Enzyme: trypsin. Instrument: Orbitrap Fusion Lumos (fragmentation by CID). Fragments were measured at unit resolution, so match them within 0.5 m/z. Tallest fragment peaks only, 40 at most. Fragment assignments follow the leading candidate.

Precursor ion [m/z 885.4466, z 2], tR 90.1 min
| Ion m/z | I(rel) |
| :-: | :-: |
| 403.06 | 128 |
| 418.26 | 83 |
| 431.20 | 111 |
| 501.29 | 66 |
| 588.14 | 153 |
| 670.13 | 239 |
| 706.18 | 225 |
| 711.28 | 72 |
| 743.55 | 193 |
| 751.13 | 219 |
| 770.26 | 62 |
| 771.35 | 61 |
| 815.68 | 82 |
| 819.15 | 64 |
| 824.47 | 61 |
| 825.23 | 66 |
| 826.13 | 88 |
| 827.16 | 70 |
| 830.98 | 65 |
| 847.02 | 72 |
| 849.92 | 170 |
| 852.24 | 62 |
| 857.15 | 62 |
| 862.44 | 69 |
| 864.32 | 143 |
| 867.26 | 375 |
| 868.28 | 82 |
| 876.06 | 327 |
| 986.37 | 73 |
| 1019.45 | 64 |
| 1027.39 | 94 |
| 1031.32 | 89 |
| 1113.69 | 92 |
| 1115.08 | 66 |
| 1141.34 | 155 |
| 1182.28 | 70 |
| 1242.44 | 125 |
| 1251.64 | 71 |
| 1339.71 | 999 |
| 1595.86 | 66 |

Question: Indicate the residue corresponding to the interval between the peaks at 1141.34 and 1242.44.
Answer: Measured gap 101.10 versus residue mass 101.05: a match to threonine (T).

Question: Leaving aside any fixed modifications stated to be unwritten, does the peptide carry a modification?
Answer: No.

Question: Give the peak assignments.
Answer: 418.26 [y4], 588.14 [y6 +GI], 751.13 [y7 +Y], 864.32 [y8 +I], 1027.39 [y9 +Y], 1141.34 [y11 +GG], 1242.44 [y12 +T], 1339.71 [y13 +P], 670.13 [y13^2], 849.92 [y16^2 +PDF], 431.20 [b4], 1019.45 [b10], 1182.28 [b11 +Y], 1595.86 [b16], 403.06 [a4], 876.06 [precursor-H2O^2]

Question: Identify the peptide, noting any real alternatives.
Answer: APDFPTGGYIYGISGVR
Match probability: 99%